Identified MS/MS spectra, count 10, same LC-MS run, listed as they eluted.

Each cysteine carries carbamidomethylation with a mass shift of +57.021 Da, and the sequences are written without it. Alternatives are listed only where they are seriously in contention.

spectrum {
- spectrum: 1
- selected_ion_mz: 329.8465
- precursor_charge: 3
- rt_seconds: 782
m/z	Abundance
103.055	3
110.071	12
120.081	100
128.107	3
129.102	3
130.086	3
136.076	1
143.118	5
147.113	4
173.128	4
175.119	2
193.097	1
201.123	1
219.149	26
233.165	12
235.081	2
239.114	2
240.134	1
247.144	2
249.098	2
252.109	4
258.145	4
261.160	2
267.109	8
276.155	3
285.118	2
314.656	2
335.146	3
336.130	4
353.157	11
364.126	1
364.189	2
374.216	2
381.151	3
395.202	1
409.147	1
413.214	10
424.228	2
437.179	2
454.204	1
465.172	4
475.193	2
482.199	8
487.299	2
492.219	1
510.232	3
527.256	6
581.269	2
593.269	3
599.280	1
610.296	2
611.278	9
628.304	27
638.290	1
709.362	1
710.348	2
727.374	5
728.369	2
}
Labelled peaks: 147.11 is y1; 276.16 is y2; 413.21 is y3; 527.26 is y4; 628.30 is y5; 314.66 is y5++; 727.37 is y6; 364.19 is y6++; 261.16 is b2; 129.10 is y1-H2O; 130.09 is y1-NH3; 258.15 is y2-H2O; 395.20 is y3-H2O; 510.23 is y4-NH3; 610.30 is y5-H2O; 611.28 is y5-NH3; 709.36 is y6-H2O; 710.35 is y6-NH3; 233.17 is a2; 173.13 is VT-CO internal; 201.12 is VT internal; 219.15 is FV-CO internal; 239.11 is HE-CO internal; 247.14 is FV internal; 249.10 is HE-H2O internal; 252.11 is NH internal; 267.11 is HE internal; 335.15 is TNH-H2O internal; 353.16 is TNH internal; 381.15 is NHE internal; 482.20 is TNHE internal; 110.07 is immonium H; 120.08 is immonium F
Peptide matches:
#1 LFVTNHEK [99%]
Bonds covered: 6 of 7
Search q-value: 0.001

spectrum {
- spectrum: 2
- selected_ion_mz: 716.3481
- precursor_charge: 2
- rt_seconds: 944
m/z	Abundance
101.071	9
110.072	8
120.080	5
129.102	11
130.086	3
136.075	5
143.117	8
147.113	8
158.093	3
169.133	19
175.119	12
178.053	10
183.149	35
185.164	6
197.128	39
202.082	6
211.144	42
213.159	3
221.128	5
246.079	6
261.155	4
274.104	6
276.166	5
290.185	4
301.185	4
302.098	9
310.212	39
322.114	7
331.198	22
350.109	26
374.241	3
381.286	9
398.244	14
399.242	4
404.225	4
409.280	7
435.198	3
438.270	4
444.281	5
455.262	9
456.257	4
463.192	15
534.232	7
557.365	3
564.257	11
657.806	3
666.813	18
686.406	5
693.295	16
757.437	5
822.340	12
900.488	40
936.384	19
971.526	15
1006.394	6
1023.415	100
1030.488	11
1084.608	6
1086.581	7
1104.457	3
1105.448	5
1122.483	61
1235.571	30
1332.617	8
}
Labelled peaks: 175.12 is y1; 276.17 is y2; 404.23 is y3; 564.26 is y4; 693.30 is y5; 822.34 is y6; 936.38 is y7; 1023.42 is y8; 1122.48 is y9; 1235.57 is y10; 1332.62 is y11; 666.81 is y11++; 197.13 is b2; 310.21 is b3; 409.28 is b4; 158.09 is y1-NH3; 1006.39 is y8-NH3; 1105.45 is y9-NH3; 657.81 is y11-H2O++; 169.13 is a2; 381.29 is a4; 183.15 is PL-CO internal; 185.16 is LV-CO internal; 202.08 is SN internal; 211.14 is PL internal; 213.16 is LV internal; 101.07 is immonium Q
Peptide matches:
#1 VPLVSNEECQTR [99%]
Bonds covered: 11 of 11
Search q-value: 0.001

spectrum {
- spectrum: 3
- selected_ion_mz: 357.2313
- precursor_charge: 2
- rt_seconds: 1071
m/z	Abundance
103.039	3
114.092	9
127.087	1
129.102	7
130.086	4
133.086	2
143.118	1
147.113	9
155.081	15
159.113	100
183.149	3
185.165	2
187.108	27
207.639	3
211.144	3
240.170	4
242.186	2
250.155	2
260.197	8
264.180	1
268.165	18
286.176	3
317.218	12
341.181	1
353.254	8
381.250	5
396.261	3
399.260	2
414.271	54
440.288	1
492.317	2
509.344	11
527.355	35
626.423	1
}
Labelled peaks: 147.11 is y1; 260.20 is y2; 317.22 is y3; 414.27 is y4; 207.64 is y4++; 527.36 is y5; 264.18 is y5++; 626.42 is y6; 187.11 is b2; 129.10 is y1-H2O; 130.09 is y1-NH3; 242.19 is y2-H2O; 396.26 is y4-H2O; 159.11 is a2; 127.09 is PG-CO internal; 155.08 is PG internal; 183.15 is LP-CO internal; 211.14 is LP internal; 268.17 is LPG internal; 381.25 is LPGL internal
Peptide matches:
#1 SVLPGLK [99%]
Bonds covered: 6 of 6

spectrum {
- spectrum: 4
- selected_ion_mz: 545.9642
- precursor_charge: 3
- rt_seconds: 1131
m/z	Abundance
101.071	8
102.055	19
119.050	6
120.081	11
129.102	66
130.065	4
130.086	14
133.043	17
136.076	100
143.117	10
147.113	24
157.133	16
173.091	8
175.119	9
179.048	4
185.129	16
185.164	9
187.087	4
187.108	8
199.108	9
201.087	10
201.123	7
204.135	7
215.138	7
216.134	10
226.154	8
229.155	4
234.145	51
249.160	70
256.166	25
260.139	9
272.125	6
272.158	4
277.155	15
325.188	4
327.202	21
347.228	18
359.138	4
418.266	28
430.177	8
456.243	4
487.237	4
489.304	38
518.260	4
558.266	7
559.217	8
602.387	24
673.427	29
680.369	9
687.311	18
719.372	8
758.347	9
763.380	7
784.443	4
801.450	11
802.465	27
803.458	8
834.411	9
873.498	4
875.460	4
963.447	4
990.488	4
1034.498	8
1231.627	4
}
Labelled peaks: 147.11 is y1; 234.15 is y2; 347.23 is y3; 418.27 is y4; 489.30 is y5; 602.39 is y6; 673.43 is y7; 802.47 is y8; 873.50 is y9; 1231.63 is y12; 680.37 is y13++; 277.16 is b2; 763.38 is b6; 834.41 is b7; 1034.50 is b9; 129.10 is y1-H2O; 130.09 is y1-NH3; 216.13 is y2-H2O; 201.12 is y4-NH3++; 249.16 is a2; 157.13 is AL-CO internal; 173.09 is AE-CO internal; 185.13 is AL internal; 199.11 is PT internal; 201.09 is AE internal; 226.15 is KP internal; 256.17 is ALA internal; 272.13 is AEA internal; 327.20 is KPT internal; 359.14 is PTC internal; 430.18 is PTCA internal; 559.22 is PTCAE internal; 102.06 is immonium E; 133.04 is immonium C(cam); 136.08 is immonium Y
Peptide matches:
#1 YIKPTCAEALAAISK [99%]
Bonds covered: 11 of 14
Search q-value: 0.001

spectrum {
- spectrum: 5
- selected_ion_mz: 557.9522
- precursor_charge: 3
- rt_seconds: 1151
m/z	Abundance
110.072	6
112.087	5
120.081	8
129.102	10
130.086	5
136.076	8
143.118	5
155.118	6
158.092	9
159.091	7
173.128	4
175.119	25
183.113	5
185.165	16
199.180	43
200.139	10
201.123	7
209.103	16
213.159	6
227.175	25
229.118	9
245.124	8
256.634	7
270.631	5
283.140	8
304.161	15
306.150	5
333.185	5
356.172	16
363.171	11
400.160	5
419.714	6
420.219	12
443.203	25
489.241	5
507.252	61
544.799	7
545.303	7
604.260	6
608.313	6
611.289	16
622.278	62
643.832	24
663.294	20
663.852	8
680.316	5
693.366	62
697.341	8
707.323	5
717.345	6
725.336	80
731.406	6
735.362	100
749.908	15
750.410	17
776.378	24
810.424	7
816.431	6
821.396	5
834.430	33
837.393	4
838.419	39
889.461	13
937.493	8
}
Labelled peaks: 175.12 is y1; 333.19 is y3; 420.22 is y4; 507.25 is y5; 622.28 is y6; 735.36 is y7; 834.43 is y8; 209.10 is b2; 356.17 is b3; 443.20 is b4; 270.63 is b5++; 611.29 is b6; 306.15 is b6++; 725.34 is b7; 363.17 is b7++; 838.42 is b8; 419.71 is b8++; 937.49 is b9; 158.09 is y1-NH3; 245.12 is y2-NH3; 489.24 is y5-H2O; 717.35 is y7-H2O; 707.32 is b7-H2O; 821.40 is b8-NH3; 697.34 is b14-NH3++; 810.42 is a8; 185.17 is IV-CO internal; 201.12 is ID-CO internal; 213.16 is IV internal; 229.12 is ID internal; 283.14 is PAN internal; 110.07 is immonium H; 112.09 is immonium R-NH3; 120.08 is immonium F
Peptide matches:
#1 AHFSPANIVIDSSASR [99%]
Bonds covered: 13 of 15
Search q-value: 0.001

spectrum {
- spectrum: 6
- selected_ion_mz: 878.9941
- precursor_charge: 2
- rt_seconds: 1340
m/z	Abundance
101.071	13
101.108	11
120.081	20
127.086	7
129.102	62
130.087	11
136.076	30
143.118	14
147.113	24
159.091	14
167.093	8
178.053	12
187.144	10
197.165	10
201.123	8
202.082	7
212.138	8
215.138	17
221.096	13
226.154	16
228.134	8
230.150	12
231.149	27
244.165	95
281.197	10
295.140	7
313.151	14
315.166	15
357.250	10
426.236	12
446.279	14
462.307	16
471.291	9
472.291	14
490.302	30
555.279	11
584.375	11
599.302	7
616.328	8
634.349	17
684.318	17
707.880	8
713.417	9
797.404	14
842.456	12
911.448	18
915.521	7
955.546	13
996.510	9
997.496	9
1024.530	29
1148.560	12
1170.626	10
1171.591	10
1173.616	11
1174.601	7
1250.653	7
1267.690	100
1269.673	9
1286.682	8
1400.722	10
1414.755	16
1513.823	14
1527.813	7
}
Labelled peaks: 147.11 is y1; 244.17 is y2; 357.25 is y3; 471.29 is y4; 584.38 is y5; 713.42 is y6; 842.46 is y7; 955.55 is y8; 1170.63 is y10; 1267.69 is y11; 634.35 is y11++; 1414.76 is y12; 707.88 is y12++; 1527.81 is y13; 230.15 is b2; 490.30 is b4; 915.52 is b8; 1173.62 is b10; 1286.68 is b11; 1400.72 is b12; 1513.82 is b13; 129.10 is y1-H2O; 130.09 is y1-NH3; 226.15 is y2-H2O; 1250.65 is y11-NH3; 212.14 is b2-H2O; 472.29 is b4-H2O; 1269.67 is b11-NH3; 101.11 is a1; 462.31 is a4; 187.14 is TL-CO internal; 215.14 is TL internal; 228.13 is LN internal; 295.14 is PSQ-H2O internal; 313.15 is PSQ internal; 426.24 is PSQI internal; 555.28 is PSQIE internal; 684.32 is PSQIEE internal; 101.07 is immonium Q; 120.08 is immonium F
Peptide matches:
#1 KTLFPSQIEELNLPK [99%]
Bonds covered: 12 of 14
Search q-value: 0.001

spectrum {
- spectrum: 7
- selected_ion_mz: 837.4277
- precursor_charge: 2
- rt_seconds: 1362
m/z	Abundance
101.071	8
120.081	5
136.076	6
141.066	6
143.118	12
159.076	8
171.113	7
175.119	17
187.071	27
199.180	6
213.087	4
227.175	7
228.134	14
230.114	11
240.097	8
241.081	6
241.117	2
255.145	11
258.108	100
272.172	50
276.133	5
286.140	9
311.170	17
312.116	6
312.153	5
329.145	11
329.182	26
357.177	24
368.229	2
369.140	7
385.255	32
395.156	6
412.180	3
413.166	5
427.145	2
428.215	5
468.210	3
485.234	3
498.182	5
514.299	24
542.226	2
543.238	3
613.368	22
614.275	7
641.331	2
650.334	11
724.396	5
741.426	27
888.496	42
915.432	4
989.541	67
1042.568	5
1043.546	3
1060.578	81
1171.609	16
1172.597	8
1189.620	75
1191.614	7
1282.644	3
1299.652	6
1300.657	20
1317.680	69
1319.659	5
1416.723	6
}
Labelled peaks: 175.12 is y1; 272.17 is y2; 385.26 is y3; 514.30 is y4; 613.37 is y5; 741.43 is y6; 888.50 is y7; 989.54 is y8; 1060.58 is y9; 1189.62 is y10; 1317.68 is y11; 187.07 is b2; 258.11 is b3; 357.18 is b4; 485.23 is b5; 614.28 is b6; 255.15 is y2-NH3; 368.23 is y3-NH3; 724.40 is y6-NH3; 1042.57 is y9-H2O; 1043.55 is y9-NH3; 1171.61 is y10-H2O; 1172.60 is y10-NH3; 1300.66 is y11-NH3; 650.33 is y11-H2O++; 240.10 is b3-H2O; 468.21 is b5-NH3; 159.08 is a2; 230.11 is a3; 329.18 is a4; 143.12 is AV-CO internal; 171.11 is AV internal; 228.13 is VQ internal; 276.13 is FQ internal; 286.14 is DAV internal; 329.15 is QEA internal; 428.22 is AVQE internal; 101.07 is immonium Q; 120.08 is immonium F
Peptide matches:
#1 ADAVQEATFQVELPR [99%]
Bonds covered: 13 of 14
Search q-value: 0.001

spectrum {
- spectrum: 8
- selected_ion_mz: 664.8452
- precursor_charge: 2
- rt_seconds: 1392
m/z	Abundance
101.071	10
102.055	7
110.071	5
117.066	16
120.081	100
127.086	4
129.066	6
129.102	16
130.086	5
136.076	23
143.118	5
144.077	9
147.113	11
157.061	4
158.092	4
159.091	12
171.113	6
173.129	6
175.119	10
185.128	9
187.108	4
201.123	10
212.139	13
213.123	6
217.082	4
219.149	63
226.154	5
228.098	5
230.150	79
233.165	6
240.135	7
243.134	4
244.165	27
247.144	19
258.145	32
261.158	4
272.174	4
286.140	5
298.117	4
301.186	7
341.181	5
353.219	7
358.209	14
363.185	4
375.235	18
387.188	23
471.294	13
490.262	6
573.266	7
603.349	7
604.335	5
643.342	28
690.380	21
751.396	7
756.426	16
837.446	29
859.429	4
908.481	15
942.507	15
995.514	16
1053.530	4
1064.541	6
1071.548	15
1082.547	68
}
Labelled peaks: 175.12 is y1; 375.24 is y3; 490.26 is y4; 603.35 is y5; 690.38 is y6; 837.45 is y7; 908.48 is y8; 995.51 is y9; 1082.55 is y10; 247.14 is b2; 158.09 is y1-NH3; 358.21 is y3-NH3; 1064.54 is y10-H2O; 219.15 is a2; 173.13 is SL-CO internal; 187.11 is VS internal; 201.12 is SL internal; 120.08 is immonium F
Peptide matches:
#1 FVSSAFSLDLSR [99%]
Bonds covered: 9 of 11
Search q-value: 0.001

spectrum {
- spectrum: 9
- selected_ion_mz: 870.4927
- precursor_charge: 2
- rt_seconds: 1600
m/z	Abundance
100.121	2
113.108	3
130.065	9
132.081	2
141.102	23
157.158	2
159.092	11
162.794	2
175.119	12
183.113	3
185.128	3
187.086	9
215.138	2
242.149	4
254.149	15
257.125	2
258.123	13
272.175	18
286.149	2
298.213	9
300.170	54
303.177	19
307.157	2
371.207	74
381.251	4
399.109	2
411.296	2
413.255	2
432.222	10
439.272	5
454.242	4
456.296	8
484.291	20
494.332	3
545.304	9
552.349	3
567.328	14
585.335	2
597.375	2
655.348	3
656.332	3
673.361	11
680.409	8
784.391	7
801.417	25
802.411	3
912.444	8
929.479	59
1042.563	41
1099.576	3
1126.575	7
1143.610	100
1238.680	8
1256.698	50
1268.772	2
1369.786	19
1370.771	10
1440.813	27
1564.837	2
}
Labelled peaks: 175.12 is y1; 303.18 is y2; 432.22 is y3; 545.30 is y4; 673.36 is y5; 801.42 is y6; 929.48 is y7; 1042.56 is y8; 1143.61 is y9; 1256.70 is y10; 1369.79 is y11; 1440.81 is y12; 300.17 is b2; 371.21 is b3; 484.29 is b4; 597.38 is b5; 286.15 is y2-NH3; 655.35 is y5-H2O; 656.33 is y5-NH3; 784.39 is y6-NH3; 912.44 is y7-NH3; 1126.58 is y9-NH3; 1238.68 is y10-H2O; 680.41 is b6-H2O; 272.18 is a2; 456.30 is a4; 185.13 is AL internal; 215.14 is LT internal; 242.15 is IQ internal; 257.13 is QQ internal; 258.12 is WA internal; 298.21 is ALL internal; 159.09 is immonium W
Peptide matches:
#1 LWALLTIQQQLEQR [99%]
Bonds covered: 12 of 13
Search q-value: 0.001

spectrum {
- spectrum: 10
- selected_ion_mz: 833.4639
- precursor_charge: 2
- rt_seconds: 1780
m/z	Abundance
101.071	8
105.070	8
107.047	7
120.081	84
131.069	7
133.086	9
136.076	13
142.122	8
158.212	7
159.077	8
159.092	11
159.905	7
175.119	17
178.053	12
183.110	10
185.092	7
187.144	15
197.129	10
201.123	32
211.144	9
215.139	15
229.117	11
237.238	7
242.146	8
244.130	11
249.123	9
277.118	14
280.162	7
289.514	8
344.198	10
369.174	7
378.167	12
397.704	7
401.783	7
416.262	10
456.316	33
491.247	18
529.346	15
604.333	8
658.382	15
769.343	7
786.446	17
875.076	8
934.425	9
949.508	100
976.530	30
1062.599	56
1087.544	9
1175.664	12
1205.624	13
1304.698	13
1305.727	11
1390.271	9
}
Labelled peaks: 175.12 is y1; 416.26 is y3; 529.35 is y4; 658.38 is y5; 786.45 is y6; 949.51 is y7; 1062.60 is y8; 1175.66 is y9; 1304.70 is y10; 215.14 is b2; 491.25 is b4; 604.33 is b5; 197.13 is b2-H2O; 344.20 is b3-H2O; 187.14 is a2; 249.12 is TF internal; 277.12 is FE internal; 378.17 is TFE internal; 101.07 is immonium Q; 120.08 is immonium F; 136.08 is immonium Y
Peptide matches:
#1 ITFELIYQELLQR [99%]
Bonds covered: 10 of 12
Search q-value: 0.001

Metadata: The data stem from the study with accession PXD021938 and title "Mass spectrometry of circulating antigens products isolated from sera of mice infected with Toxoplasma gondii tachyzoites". Serum collected 60 h post-infection was depleted of antibodies with Protein G agarose, immunoprecipitated with anti-ESA mouse serum on Protein G beads, separated by 10% SDS-PAGE, and analysed by LC-MS/MS on a Q Exactive HF. Proteins were proteolysed with trypsin. The measurements were made on Q Exactive HF.